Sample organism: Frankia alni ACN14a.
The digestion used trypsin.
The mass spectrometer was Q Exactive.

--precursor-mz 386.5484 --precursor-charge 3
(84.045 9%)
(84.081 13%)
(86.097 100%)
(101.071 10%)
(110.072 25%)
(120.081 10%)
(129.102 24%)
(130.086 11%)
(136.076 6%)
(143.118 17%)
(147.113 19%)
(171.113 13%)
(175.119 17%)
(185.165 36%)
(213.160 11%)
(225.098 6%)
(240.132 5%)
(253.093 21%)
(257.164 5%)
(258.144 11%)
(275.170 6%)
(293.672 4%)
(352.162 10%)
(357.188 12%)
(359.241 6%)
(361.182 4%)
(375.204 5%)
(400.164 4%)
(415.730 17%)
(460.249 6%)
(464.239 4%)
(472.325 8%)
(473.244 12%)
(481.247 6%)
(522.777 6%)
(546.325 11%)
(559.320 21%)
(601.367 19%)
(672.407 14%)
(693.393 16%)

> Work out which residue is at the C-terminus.
K, lysine.

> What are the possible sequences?
1. LVDHFGTLQK, probability 99%

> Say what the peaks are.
{"84.045": "immonium Q-NH3", "84.081": "immonium K-NH3", "86.097": "immonium L/I", "101.071": "immonium Q", "110.072": "immonium H", "120.081": "immonium F", "129.102": "y1-H2O", "130.086": "y1-NH3", "147.113": "y1", "185.165": "a2", "213.160": "b2", "225.098": "int(DH-CO)", "253.093": "int(DH)", "258.144": "y2-NH3", "275.170": "y2", "352.162": "int(VDH)", "400.164": "int(DHF)", "415.730": "y7++", "464.239": "y8-H2O++", "473.244": "y8++", "522.777": "y9++", "546.325": "y5", "693.393": "y6"}
Likely also present: VAEILAR (2+), giving b2 171.113, y1 175.119, y3 359.241, y4 472.325, y5 601.367, y6 672.407